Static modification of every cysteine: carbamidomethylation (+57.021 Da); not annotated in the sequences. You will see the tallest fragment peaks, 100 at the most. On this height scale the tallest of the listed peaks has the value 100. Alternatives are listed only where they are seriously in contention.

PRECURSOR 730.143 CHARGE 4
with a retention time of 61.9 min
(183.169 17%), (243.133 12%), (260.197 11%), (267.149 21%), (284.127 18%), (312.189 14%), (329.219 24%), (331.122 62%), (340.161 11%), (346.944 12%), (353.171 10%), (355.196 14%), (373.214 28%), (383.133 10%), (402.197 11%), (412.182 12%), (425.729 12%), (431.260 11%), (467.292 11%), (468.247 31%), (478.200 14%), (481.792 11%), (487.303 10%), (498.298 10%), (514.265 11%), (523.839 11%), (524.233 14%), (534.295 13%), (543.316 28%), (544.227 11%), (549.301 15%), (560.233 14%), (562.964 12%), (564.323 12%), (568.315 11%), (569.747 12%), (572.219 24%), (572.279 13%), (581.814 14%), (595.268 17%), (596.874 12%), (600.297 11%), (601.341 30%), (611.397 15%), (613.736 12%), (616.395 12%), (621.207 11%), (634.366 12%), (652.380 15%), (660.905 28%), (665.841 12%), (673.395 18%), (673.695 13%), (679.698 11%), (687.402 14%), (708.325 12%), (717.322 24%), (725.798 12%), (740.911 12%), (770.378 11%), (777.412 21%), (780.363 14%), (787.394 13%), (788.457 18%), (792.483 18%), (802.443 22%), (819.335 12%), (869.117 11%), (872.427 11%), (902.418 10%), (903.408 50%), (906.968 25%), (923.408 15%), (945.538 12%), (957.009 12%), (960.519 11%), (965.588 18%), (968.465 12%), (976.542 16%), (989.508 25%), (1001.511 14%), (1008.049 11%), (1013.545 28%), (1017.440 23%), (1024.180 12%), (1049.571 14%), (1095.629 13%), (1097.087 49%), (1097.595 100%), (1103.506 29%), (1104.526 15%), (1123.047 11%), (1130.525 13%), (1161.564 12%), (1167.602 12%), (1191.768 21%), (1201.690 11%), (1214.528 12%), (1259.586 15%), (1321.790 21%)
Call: LLTTTPRPVIVEPLEQLDDEDGLPEK
Confidence: 0.90
Theoretical neutral mass: 2916.5332 Da | Share of listed intensity explained: 13% | Bond coverage: 8 of 25 | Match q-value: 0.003 | Protein's organism: Homo sapiens | Measured neutral mass: 2916.543 Da | Termini: one end was not made by the enzyme | Order not shown by the fragments: L1-V11, P13-Q16, E20-D21, G22-L23, P24-K26
Assigned peaks: 373.214: y3 +PEK, 543.316: y5 +GL, 787.394: y7 +ED, 902.418: y8 +D, 1017.440: y9 +D, 1130.525: y10 +L, 1191.768: b11, 660.905: b12(2+) +E, 355.196: y3-H2O, 770.378: y7-NH3, 481.792: b9-NH3(2+), 652.380: b12-NH3(2+)

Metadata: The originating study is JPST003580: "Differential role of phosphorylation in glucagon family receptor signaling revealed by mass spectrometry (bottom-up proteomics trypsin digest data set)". organism=Homo sapiens. The sample: strain: FreeStyle 293-F; material: cells; treatment: biotinylated GCGR agonist; dose: 1 µM; time: 10 min. The proteins were cleaved with trypsin.